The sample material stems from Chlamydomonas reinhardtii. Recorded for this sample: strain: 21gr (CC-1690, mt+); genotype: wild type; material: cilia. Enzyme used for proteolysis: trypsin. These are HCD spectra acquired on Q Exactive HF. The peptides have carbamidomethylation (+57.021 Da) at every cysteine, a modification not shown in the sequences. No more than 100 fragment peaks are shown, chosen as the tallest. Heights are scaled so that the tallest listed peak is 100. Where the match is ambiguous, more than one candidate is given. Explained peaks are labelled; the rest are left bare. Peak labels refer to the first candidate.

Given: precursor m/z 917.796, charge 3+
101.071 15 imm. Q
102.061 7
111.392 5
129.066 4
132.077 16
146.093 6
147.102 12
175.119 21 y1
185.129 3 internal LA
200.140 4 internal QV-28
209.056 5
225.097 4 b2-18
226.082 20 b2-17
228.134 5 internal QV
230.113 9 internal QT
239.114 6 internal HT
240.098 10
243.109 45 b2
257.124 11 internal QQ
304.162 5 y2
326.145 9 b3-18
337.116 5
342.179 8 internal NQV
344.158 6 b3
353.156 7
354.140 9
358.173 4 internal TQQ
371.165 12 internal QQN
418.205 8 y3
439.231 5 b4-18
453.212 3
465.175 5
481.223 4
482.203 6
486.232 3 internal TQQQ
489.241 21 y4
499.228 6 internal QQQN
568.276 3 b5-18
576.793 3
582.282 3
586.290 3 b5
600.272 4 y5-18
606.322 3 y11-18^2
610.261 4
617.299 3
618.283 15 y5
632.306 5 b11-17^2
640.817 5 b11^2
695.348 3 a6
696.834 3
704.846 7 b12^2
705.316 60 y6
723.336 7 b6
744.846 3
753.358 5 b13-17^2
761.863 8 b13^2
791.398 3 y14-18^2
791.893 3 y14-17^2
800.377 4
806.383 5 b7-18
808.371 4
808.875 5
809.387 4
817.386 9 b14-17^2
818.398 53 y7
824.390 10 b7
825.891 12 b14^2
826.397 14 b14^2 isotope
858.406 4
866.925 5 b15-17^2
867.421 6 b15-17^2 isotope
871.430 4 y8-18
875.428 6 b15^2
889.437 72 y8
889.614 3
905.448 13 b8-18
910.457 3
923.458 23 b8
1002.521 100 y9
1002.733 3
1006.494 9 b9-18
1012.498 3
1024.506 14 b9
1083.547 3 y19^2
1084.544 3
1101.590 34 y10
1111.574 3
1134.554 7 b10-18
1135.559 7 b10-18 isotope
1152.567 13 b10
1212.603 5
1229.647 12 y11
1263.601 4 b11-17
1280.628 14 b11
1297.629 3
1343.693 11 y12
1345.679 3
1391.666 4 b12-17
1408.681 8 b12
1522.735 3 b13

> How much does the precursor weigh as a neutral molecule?
Multiplying (m/z − 1.00728) by 3 gives a neutral mass of 2750.366 Da.

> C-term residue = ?
R = arginine.

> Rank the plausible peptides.
NQTLEHTVTQQQNQVLALSEANER
Estimated probability: 99%

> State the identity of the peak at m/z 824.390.
The ion at m/z 824.390 is b7, corresponding to the first 7 residues (NQTLEHT), charge 1+.

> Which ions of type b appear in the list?
b2, b3, b5, b6, b7, b8, b9, b10, b11, b12, b13, b14 and b15.

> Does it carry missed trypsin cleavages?
None were missed.

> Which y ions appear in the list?
y1, y2, y3, y4, y5, y6, y7, y8, y9, y10, y11, y12 and y19.